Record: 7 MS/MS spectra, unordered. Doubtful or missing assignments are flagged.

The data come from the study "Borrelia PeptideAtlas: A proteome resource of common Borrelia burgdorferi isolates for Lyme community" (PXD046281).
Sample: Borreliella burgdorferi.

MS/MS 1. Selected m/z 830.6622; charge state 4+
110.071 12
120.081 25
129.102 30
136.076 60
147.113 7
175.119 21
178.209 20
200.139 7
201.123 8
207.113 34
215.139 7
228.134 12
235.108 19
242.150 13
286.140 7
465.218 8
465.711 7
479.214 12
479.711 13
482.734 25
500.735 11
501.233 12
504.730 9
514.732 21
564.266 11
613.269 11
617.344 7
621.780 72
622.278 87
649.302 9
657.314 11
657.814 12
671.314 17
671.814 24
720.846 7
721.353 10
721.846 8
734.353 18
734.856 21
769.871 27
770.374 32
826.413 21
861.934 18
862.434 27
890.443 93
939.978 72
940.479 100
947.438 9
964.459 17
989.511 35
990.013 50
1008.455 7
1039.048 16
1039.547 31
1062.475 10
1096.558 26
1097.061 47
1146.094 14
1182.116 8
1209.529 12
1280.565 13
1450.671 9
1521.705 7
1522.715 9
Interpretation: unassigned

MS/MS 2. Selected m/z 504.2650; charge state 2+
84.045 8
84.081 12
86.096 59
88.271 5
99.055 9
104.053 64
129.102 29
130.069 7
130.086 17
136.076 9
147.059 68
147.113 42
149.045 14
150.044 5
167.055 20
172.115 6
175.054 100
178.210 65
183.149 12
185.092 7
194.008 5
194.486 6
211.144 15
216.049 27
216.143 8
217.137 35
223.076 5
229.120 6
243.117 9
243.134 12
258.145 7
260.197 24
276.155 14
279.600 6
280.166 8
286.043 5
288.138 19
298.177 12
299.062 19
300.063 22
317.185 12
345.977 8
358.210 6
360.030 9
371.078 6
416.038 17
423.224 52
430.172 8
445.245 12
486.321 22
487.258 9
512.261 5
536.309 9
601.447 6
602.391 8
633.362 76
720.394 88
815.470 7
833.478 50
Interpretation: [+42.0106]-MLSPIFEK via the M+1 peak, probability 90%
Matched intensity: 51%
Marked peaks: 84.045 -> immonium E-18, 84.081 -> immonium K-17, 86.096 -> immonium L/I, 104.053 -> immonium M, 129.102 -> y1-18, 130.086 -> y1-17, 147.113 -> y1, 183.149 -> internal-PI-28, 185.092 -> internal-SP, 211.144 -> internal-PI, 258.145 -> y2-18, 276.155 -> y2, 280.166 -> internal-LSP-18, 298.177 -> internal-LSP, 317.185 -> y5(2+), 358.210 -> internal-PIF, 423.224 -> y3, 445.245 -> internal-SPIF, 487.258 -> internal-PIFE, 536.309 -> y4, 633.362 -> y5, 720.394 -> y6, 815.470 -> y7-18, 833.478 -> y7

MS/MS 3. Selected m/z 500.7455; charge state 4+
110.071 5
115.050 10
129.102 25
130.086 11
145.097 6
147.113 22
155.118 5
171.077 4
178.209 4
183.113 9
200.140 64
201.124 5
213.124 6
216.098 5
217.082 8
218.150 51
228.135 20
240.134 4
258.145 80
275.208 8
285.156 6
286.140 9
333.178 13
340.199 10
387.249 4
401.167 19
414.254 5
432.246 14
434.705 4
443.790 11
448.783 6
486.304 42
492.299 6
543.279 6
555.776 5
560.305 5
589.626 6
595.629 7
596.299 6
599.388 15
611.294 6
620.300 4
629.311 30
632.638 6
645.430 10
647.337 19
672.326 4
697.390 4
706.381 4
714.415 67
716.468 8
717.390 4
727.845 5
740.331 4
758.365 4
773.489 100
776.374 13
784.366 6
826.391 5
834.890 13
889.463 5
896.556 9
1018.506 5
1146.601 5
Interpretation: [+42.0106]-ATDEEHKKEIESQVDAK via the M+1 peak, probability 99%
Matched intensity: 37%
Marked peaks: 110.071 -> immonium H, 129.102 -> y1-18, 130.086 -> y1-17, 147.113 -> y1, 200.140 -> y2-18, 201.124 -> y2-17, 218.150 -> y2, 286.140 -> internal-VDA, 333.178 -> y3, 432.246 -> y4, 543.279 -> y5-17, 560.305 -> y5, 595.629 -> y15(3+), 629.311 -> y16(3+), 647.337 -> y6, 706.381 -> y12(2+), 758.365 -> y7-18, 776.374 -> y7, 784.366 -> b13(2+), 889.463 -> y8, 1018.506 -> y9, 1146.601 -> y10

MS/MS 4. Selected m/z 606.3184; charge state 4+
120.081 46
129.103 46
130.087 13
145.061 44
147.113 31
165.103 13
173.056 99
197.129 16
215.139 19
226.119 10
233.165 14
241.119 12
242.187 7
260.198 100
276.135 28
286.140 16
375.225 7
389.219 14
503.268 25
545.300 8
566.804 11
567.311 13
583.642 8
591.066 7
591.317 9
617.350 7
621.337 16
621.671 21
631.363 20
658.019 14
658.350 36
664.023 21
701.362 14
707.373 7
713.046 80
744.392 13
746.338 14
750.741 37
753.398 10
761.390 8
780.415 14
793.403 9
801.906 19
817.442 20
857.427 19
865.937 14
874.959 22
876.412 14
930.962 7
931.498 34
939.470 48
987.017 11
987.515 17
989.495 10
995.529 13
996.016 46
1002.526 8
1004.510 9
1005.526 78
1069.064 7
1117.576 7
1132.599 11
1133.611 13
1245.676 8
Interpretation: [+42.0106]-EIFQLDKEDKKPQYLEDLK via the M+1 peak, probability 95%
Matched intensity: 62%
Marked peaks: 120.081 -> immonium F, 129.103 -> y1-18, 130.087 -> y1-17, 147.113 -> y1, 226.119 -> internal-PQ, 242.187 -> y2-18, 260.198 -> y2, 276.135 -> internal-FQ, 375.225 -> y3, 389.219 -> internal-IFQ, 503.268 -> y8(2+), 545.300 -> y13(3+), 567.311 -> y9(2+), 583.642 -> y14(3+), 617.350 -> y5, 621.337 -> y15(3+), 621.671 -> y15(3+) 13C, 631.363 -> y10(2+), 664.023 -> y16(3+), 713.046 -> y17(3+), 744.392 -> y12-18(2+), 746.338 -> internal-PQYLED, 750.741 -> y18(3+), 753.398 -> y12(2+), 780.415 -> y6, 817.442 -> y13(2+), 874.959 -> y14(2+), 931.498 -> y15(2+), 987.017 -> y16-17(2+), 987.515 -> y8-18, 995.529 -> y16(2+), 996.016 -> y16(2+) 13C, 1005.526 -> y8, 1069.064 -> y17(2+)

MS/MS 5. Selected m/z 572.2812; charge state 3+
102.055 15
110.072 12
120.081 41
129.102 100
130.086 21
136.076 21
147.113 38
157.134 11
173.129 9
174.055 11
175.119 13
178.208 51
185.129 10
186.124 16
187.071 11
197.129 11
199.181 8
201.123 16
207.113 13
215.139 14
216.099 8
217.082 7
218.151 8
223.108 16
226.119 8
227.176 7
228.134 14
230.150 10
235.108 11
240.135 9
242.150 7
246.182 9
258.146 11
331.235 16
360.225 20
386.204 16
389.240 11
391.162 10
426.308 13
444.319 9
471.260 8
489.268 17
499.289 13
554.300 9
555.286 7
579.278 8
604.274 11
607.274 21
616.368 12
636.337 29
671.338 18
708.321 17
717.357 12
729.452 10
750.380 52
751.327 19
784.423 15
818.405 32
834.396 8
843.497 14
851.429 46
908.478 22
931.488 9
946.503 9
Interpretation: [+42.0106]-TKDFSELTNFENVK via the M+1 peak, probability 90%
Matched intensity: 39%
Marked peaks: 102.055 -> immonium E, 120.081 -> immonium F, 129.102 -> y1-18, 130.086 -> y1-17, 147.113 -> y1, 246.182 -> y2, 360.225 -> y3, 391.162 -> internal-NFE, 471.260 -> y4-18, 489.268 -> y4, 636.337 -> y5, 750.380 -> y6, 834.396 -> y7-17, 851.429 -> y7, 946.503 -> y8-18

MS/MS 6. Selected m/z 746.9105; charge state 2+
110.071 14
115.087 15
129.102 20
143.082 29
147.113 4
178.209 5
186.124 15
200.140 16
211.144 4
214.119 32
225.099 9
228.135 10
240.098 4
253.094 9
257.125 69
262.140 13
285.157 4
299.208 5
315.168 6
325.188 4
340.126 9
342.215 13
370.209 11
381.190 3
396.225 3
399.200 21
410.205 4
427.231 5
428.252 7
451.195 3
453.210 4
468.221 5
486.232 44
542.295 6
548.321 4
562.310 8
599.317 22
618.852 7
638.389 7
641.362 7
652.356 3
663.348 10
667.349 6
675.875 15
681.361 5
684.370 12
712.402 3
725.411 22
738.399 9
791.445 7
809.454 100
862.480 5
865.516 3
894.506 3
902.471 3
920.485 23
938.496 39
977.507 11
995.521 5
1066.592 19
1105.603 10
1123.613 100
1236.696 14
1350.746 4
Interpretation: [+42.0106]-VN[+0.9840]IGKEPIISHDK, probability 90%
Precursor mass error: +8.8 ppm
Matched intensity: 63%
Marked peaks: 110.071 -> immonium H, 129.102 -> y1-18, 147.113 -> y1, 186.124 -> internal-GK, 211.144 -> internal-PI, 225.099 -> internal-SH, 253.094 -> internal-HD, 262.140 -> y2, 299.208 -> internal-IGK, 315.168 -> internal-GKE, 340.126 -> internal-SHD, 381.190 -> y3-18, 396.225 -> y7-18(2+), 399.200 -> y3, 428.252 -> internal-IGKE, 453.210 -> internal-ISHD, 468.221 -> y4-18, 486.232 -> y4, 548.321 -> internal-PIISH, 562.310 -> y10(2+), 599.317 -> y5, 618.852 -> y11(2+), 663.348 -> internal-PIISHD, 712.402 -> y6, 738.399 -> precursor-17(2+), 791.445 -> y7-18, 809.454 -> y7, 920.485 -> y8-18, 938.496 -> y8, 1066.592 -> y9, 1105.603 -> y10-18, 1123.613 -> y10, 1236.696 -> y11

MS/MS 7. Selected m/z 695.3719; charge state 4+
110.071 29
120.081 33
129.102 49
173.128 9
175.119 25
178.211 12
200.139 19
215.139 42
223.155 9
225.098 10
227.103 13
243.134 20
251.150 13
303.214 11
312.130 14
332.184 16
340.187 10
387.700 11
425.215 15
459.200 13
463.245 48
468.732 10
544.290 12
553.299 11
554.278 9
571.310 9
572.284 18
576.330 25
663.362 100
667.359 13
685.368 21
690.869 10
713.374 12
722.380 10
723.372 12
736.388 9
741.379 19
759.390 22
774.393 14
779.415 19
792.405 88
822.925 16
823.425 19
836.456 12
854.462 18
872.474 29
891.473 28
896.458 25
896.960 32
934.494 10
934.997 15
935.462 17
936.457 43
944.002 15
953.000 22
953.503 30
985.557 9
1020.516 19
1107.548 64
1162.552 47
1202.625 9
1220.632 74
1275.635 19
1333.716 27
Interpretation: ELAKESTILFSSHILSEVESIC[+57.0215]KR via the M+2 peak, probability 99%
Matched intensity: 78%
Marked peaks: 110.071 -> immonium H, 120.081 -> immonium F, 175.119 -> y1, 200.139 -> internal-AK, 215.139 -> a2, 223.155 -> internal-HI-28, 225.098 -> internal-SH, 243.134 -> b2, 251.150 -> internal-HI, 303.214 -> y2, 312.130 -> internal-SSH, 332.184 -> y5(2+), 387.700 -> y6-18(2+), 425.215 -> internal-SSHI, 459.200 -> internal-FSSH, 463.245 -> y3, 553.299 -> b5-18, 554.278 -> y9(2+), 571.310 -> b5, 576.330 -> y4, 663.362 -> y5, 667.359 -> y11(2+), 713.374 -> b13-18(2+), 722.380 -> b13(2+), 741.379 -> b7-18, 759.390 -> b7, 774.393 -> y6-18, 779.415 -> y13(2+), 792.405 -> y6, 822.925 -> y14(2+), 823.425 -> y14(2+) 13C, 854.462 -> b8-18, 872.474 -> b8, 891.473 -> y7, 896.458 -> y15(2+), 896.960 -> y15(2+) 13C, 934.494 -> b17-18(2+), 934.997 -> b17-18(2+) 13C, 944.002 -> y16-18(2+), 953.000 -> y16(2+), 953.503 -> y16(2+) 13C, 985.557 -> b9, 1020.516 -> y8, 1107.548 -> y9, 1202.625 -> b11-17, 1220.632 -> y10, 1333.716 -> y11